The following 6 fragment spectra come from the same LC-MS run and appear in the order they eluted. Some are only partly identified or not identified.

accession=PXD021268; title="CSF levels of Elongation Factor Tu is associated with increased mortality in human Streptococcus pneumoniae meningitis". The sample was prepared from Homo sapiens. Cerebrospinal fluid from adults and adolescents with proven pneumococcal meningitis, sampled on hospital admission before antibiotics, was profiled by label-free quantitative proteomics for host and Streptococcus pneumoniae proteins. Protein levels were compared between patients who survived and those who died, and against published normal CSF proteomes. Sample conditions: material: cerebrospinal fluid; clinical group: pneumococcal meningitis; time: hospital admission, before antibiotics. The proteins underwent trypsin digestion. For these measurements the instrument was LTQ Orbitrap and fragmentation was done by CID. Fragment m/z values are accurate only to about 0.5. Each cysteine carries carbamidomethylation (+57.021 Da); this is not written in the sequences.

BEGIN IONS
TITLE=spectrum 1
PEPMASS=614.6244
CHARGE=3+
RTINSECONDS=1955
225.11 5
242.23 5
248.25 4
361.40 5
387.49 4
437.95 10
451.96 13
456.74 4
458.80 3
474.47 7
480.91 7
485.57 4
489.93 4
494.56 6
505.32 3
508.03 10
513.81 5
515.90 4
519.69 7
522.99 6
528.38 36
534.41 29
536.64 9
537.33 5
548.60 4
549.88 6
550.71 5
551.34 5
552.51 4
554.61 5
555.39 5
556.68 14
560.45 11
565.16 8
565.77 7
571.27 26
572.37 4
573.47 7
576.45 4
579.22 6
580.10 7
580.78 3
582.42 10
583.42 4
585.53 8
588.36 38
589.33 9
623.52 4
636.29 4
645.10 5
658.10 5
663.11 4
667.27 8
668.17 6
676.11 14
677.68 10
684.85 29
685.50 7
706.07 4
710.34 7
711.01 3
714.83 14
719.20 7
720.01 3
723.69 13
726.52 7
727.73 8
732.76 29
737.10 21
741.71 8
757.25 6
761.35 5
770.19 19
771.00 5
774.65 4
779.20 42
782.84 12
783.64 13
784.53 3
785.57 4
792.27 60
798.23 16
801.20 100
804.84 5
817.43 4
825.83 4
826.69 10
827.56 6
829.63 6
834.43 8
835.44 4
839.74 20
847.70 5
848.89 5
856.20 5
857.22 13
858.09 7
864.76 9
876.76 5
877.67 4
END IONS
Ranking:
1) LQHLENELTHDIITK and a calcium ion in place of two protons (+37.947 Da), position not fixed by the fragments, probability 90%
Organism: Homo sapiens
Ions assigned:
ion	m/z
b2+	242.23
y2+	248.25
b7++	451.96
y13+++	534.41
y11++ or b11-H2O++	676.11
b11++	684.85
b12++	741.71
b13++	798.23
y13++	801.20

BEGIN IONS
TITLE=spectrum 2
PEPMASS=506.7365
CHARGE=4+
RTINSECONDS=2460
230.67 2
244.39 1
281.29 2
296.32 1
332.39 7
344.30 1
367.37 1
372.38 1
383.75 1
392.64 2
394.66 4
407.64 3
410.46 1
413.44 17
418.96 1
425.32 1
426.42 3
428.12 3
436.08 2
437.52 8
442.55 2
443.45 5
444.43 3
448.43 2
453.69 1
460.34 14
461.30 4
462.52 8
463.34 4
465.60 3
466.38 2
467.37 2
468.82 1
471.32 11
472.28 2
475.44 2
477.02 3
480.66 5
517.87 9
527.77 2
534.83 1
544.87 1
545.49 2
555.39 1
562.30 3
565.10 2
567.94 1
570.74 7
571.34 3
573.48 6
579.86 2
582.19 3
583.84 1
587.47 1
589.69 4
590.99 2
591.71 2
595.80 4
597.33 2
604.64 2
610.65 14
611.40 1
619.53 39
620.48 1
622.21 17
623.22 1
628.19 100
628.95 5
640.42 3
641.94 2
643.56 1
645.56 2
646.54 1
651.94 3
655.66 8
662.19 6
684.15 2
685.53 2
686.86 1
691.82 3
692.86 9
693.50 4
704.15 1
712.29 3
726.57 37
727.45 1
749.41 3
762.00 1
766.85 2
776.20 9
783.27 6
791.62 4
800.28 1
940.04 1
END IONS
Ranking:
1) AAPSVTLFPPSSEELQANK and a potassium ion in place of a proton (+37.956 Da), position not fixed by the fragments, probability 40%
Ions assigned:
ion	m/z
y3+	332.39
b5+	426.42
y4+	460.34
y4+ M+1	461.30
y5+	573.48
y11-H2O++	610.65
y11++	619.53
b7+	640.42
y12++	692.86
b14++	726.57

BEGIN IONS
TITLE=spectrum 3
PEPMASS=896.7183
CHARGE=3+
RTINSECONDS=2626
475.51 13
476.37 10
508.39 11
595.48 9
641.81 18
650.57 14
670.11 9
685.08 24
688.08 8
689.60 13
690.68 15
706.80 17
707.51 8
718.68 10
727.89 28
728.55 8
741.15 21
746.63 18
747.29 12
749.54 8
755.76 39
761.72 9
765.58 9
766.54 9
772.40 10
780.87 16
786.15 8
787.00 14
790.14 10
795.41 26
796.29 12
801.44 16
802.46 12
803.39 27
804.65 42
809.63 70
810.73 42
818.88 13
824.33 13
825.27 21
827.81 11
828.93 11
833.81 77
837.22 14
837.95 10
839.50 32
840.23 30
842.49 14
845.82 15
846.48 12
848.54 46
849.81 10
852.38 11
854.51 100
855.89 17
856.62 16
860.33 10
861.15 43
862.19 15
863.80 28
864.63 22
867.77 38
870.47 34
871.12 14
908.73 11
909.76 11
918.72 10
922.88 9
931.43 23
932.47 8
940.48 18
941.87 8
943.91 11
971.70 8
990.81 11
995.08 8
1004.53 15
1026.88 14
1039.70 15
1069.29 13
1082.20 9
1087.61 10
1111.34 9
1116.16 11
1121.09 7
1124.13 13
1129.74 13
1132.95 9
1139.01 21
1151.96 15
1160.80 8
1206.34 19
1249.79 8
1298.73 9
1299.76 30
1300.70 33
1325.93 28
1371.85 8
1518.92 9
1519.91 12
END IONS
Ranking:
1) LVRPEVDVMCTAFHDNEETFLK, carrying a calcium ion in place of two protons (+37.947 Da) at an undetermined site, probability 90%
Organism: Homo sapiens
Ions assigned:
ion	m/z
y4+	508.39
b5+	595.48
y6+	804.65
b7+	809.63
b7+ M+1	810.73
b21+++	848.54
b8+	908.73
y15++	940.48
b17++	1026.88
b9+	1039.70
y19++	1160.80
b11+	1300.70
b12+	1371.85
b13+	1518.92

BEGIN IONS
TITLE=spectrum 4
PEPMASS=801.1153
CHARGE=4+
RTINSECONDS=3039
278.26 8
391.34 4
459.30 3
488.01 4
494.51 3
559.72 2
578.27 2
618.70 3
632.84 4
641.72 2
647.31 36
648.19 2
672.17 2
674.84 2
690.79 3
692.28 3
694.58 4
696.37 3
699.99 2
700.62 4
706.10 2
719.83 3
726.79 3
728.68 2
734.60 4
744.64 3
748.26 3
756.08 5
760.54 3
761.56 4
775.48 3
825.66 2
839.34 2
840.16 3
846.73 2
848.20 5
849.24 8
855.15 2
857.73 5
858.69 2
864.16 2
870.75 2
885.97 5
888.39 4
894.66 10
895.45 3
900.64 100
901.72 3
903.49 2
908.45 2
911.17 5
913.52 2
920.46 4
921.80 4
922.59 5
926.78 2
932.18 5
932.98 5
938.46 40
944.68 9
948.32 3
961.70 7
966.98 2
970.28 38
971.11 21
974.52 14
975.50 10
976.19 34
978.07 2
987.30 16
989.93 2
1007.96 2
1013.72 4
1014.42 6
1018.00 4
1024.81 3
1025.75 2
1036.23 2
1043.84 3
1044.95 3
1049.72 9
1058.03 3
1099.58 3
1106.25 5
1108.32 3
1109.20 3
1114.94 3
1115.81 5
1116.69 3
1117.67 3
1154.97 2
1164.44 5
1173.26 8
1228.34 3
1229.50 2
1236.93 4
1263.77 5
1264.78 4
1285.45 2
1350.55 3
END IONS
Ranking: no peptide assigned

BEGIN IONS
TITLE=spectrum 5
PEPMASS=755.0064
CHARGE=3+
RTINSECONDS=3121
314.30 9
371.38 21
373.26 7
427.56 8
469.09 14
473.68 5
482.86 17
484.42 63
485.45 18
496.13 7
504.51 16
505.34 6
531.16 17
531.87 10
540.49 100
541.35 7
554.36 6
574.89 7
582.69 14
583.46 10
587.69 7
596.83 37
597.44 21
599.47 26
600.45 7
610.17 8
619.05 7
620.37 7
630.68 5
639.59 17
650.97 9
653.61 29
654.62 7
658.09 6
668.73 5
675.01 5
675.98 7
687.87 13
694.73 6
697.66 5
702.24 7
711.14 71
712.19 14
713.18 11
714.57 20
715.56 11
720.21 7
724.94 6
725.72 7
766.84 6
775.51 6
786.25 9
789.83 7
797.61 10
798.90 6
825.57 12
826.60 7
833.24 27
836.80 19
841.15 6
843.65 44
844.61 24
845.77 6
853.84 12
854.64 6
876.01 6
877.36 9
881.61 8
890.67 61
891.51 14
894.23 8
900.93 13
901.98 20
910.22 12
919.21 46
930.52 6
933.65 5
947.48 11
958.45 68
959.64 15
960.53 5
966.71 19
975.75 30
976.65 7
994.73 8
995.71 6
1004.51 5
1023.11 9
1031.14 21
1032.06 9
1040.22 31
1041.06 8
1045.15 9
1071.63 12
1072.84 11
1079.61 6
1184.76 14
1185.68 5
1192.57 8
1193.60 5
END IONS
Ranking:
1) ALEILQEEDLIDEDDIPVR plus a calcium ion in place of two protons (+37.947 Da), site not determined, probability 90%
Ions assigned:
ion	m/z
b3+	314.30
y3+	371.38
y4+	484.42
y4+ M+1	485.45
b5+ or b9++	540.49
b10++	596.83
y5+	599.47
y5+ M+1	600.45
b11++	653.61
b12++	711.14
y6+	714.57
y6+ M+1	715.56
b13++	775.51
y7-H2O+	825.57
b14++	833.24
y7+	843.65
y7+ M+1	844.61
b15-H2O++	881.61
b15++	890.67
y15++	919.21
y8+	958.45
y8+ M+1	959.64
y16++	975.75
y17++	1040.22
b18++	1045.15
y9+	1071.63
b9+	1079.61
y10+	1184.76
y10+ M+1	1185.68
b10+	1192.57
b10+ M+1	1193.60

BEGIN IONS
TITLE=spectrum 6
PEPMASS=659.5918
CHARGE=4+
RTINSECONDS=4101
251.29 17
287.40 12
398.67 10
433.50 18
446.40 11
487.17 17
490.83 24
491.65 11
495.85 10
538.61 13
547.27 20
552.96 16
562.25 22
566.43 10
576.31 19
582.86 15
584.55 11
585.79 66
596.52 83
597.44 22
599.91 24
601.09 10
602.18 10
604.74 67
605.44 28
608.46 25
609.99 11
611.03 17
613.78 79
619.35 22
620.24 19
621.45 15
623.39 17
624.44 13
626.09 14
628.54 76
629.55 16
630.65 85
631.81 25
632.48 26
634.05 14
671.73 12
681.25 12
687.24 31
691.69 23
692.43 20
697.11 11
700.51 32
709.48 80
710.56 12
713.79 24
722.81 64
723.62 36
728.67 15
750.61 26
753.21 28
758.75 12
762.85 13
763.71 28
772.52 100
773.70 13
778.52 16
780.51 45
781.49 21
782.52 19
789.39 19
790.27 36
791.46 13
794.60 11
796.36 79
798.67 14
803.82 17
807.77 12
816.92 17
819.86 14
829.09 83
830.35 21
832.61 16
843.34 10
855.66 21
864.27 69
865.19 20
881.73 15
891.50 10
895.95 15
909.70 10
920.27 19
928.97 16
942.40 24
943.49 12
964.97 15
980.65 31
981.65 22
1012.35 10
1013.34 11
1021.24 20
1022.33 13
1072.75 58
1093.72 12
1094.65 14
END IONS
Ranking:
1) LHLETDSLALVALGALDTALYAAGSK + a sodium ion in place of a proton (+21.982 Da) (site open), probability 90%
Ions assigned:
ion	m/z
b2+	251.29
b9++	490.83
a5+ or y11++	566.43
y6+	596.52
y6+ M+1	597.44
y13++	630.65
b12++	632.48
y14++	687.24
y7-NH3+ or b6-NH3+	692.43
y7+ or b6+	709.48
y15++	722.81
b15++	753.21
b7-H2O+	778.52
y8+	780.51
y8+ M+1	781.49
b7+	796.36
y18++	864.27
b9+	980.65
b9+ M+1	981.65
b10+	1093.72